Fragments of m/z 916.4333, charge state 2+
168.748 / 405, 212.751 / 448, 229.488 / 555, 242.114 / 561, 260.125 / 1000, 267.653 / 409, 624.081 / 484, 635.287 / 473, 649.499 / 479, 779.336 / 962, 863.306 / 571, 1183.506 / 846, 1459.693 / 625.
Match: TGTLYIEQFGSNMNEK [0.90]
PTMs: none | Monoisotopic mass: 1830.8458 Da | Mass error: +3.4 ppm | Bond coverage: 4 of 15 | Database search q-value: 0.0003 | Neutral mass: 1830.852 Da | Stretches of unproven order: T1-T3, L4-I6, E7-F9, G10-S11, N12-K16
Peak labels:
- 242.114: b3-H2O
- 260.125: b3
- 635.287: y5
- 779.336: y7
- 1183.506: y10

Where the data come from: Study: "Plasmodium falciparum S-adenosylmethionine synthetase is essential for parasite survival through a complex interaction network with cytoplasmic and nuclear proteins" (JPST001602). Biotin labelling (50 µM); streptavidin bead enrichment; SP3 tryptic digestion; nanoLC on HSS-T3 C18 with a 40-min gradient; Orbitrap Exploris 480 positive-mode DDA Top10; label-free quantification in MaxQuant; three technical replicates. Recorded for this sample: organism: Plasmodium falciparum; strain: NF54; extract: streptavidin pull-down of biotinylated proteins; method: nanoLC-MS/MS Orbitrap Exploris 480 DDA positive mode. The proteins had been digested by trypsin. How were the ions fragmented? By HCD.